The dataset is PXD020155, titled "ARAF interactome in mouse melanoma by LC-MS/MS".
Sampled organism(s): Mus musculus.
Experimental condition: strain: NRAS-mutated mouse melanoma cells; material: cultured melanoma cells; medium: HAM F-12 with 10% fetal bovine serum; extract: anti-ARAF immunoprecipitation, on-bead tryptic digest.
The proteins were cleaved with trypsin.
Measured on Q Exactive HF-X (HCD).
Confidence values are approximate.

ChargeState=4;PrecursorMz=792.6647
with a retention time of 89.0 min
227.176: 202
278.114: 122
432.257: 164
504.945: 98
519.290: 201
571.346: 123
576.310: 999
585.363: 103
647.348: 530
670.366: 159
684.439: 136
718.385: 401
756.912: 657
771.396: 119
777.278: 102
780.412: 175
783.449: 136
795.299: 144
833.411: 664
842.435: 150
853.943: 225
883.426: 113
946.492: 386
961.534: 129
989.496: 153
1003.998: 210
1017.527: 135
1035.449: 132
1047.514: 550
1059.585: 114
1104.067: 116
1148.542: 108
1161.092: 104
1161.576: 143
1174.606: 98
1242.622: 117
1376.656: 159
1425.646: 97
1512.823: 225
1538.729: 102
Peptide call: ILASSLVYNISDGQFASRADLIDAAGSSLGR - 0.99
Modified residues: none | Chemical formula: C137H223N39O47 | Monoisotopic mass: 3166.6259 Da | Bond coverage: 17 of 30 | Protein: HECT domain E3 ubiquitin protein ligase 4 (Hectd4, E9Q2E4) | Location: 566-596 | Organism: Mus musculus | Order not fixed by the main ion series: A3-L6, Y8-N9, D12-Q14, A16-A19, S28-R31
Assigned peaks: b2 (227.176), int(YN) (278.114), y4 (432.257), y5 (519.290), y6 (576.310), b6 (585.363), y7 (647.348), y8 (718.385), y16++ (780.412), y9 (833.411), y17++ (853.943), y10 (946.492), b9 (961.534), y20++ (1003.998), y21++ (1047.514), y11 (1059.585), y22++ (1104.067), y12 (1174.606), y24++ (1242.622)